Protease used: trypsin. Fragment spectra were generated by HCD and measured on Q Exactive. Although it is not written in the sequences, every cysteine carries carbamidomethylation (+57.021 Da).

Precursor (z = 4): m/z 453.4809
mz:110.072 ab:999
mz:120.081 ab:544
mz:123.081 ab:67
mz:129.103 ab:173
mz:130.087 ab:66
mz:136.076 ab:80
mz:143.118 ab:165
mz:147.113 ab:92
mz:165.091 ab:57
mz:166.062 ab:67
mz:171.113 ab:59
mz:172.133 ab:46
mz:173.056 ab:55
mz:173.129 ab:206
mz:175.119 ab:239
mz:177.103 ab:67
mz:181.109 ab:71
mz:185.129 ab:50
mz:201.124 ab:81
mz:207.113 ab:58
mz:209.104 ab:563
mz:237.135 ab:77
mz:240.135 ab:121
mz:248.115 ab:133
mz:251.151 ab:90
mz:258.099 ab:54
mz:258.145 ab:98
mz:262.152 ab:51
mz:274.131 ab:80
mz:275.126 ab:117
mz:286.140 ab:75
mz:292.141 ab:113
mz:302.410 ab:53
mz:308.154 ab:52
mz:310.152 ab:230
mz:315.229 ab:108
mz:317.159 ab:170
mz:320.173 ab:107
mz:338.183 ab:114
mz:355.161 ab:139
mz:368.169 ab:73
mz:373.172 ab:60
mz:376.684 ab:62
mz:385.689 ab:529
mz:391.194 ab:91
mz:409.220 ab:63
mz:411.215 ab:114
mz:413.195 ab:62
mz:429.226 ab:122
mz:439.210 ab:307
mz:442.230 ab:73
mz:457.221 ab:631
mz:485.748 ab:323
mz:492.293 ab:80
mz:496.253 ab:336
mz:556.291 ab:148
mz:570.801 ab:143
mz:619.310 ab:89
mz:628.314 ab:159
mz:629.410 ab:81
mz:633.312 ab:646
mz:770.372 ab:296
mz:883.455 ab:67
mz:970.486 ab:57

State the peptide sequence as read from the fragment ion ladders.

Taking the precursor at m/z 453.4809 with its charge of 4+, we get a neutral mass of 1809.894 Da.

y ladder, read from the C-terminal end, beginning with water plus a proton (19.018):
y1 175.119: +156.101 = R
y2 262.152: +87.033 = S
y3 409.220: +147.068 = F
y4 496.253: +87.033 = S
y5 633.312: +137.059 = H
y6 770.372: +137.060 = H
y7 883.455: +113.083 = L/I
y8 970.486: +87.031 = S
Whole peptide (MH+) minus the last y ion: 840.42 = a gap (residues unknown)

Here is the b series, read from the N-terminus and starting from a proton (1.007):
b2 209.104: +208.097 = a mass that would fit A + H
b3 310.152: +101.048 = T
b4 457.221: +147.069 = F
b5 556.291: +99.070 = V

Given the precursor mass, the b ion at 556.291 and the y ion at 970.486 break bonds that are 285.13 apart: a mass that would fit E + R, or V + W

So far the sequence reads <gap 208.097>TFV<gap 285.13>SLHHSFSR, with masses in place of the unread parts. Leu and Ile weigh the same, so both are written L.

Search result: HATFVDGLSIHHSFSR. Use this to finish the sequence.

208.097 Da is HA, whose residues add up to 208.096.
285.13 Da is DGL, whose residues add up to 285.132.
Peptide mass: 1809.891 Da (calculated).

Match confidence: confident, 99%
Assignments: 110.072 = immonium H; 120.081 = immonium F; 143.118 = int. GL-CO; 171.113 = int. GL; 173.056 = int. DG; 173.129 = int. LS-CO; 175.119 = y1; 181.109 = a2; 201.124 = int. LS; 209.104 = b2; 240.135 = int. GLS-H2O; 251.151 = int. IH; 258.145 = int. GLS; 262.152 = y2; 275.126 = int. HH; 286.140 = int. DGL; 292.141 = b3-H2O; 308.154 = y5-H2O²⁺; 310.152 = b3; 317.159 = y5²⁺; 320.173 = int. SIH-H2O; 338.183 = int. SIH; 373.172 = int. DGLS; 376.684 = y6-H2O²⁺; 385.689 = y6²⁺; 409.220 = y3; 429.226 = a4; 439.210 = b4-H2O; 442.230 = y7²⁺; 457.221 = b4; 485.748 = y8²⁺; 496.253 = y4; 556.291 = b5; 570.801 = y10²⁺; 619.310 = y11-H2O²⁺; 628.314 = y11²⁺; 633.312 = y5; 770.372 = y6; 883.455 = y7; 970.486 = y8